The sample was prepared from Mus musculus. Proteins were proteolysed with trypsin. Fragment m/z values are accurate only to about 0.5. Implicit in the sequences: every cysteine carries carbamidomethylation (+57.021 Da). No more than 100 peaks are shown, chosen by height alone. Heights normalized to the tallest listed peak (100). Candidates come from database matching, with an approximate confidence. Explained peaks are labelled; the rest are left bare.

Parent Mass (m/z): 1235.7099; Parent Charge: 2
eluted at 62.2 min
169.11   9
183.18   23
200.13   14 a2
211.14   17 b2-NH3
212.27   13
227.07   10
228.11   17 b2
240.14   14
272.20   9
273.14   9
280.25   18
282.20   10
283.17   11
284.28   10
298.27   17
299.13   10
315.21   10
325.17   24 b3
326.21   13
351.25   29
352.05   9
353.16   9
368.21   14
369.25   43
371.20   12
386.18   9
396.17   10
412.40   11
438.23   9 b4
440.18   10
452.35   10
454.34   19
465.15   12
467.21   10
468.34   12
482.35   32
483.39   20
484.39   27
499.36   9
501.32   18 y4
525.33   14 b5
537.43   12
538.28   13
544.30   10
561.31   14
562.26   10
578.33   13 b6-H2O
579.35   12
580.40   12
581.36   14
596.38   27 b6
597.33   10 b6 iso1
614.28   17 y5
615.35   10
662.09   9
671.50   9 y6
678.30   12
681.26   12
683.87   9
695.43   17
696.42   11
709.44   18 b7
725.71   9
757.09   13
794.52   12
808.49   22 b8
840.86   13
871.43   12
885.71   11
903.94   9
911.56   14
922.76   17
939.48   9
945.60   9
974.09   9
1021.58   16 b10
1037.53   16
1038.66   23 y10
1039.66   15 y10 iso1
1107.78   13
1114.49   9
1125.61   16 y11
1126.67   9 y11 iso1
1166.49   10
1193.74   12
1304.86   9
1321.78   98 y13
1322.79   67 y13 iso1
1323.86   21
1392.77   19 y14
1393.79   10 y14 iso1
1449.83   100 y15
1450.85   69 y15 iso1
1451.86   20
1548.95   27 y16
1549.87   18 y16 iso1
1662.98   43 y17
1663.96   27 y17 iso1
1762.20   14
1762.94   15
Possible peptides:
1. NLPISALVNVGAPVSPAQAGLPTRK (confidence 0.99)
Modifications: none | Mass error: -0.6 ppm | Backbone bonds with an ion: 16 of 24 | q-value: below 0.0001 | Protein match: Nascent polypeptide-associated complex subunit alpha, muscle-specific form (Naca, P70670) | Position in protein: 480-504 | Species: Mus musculus | Precursor neutral mass: 2469.405 Da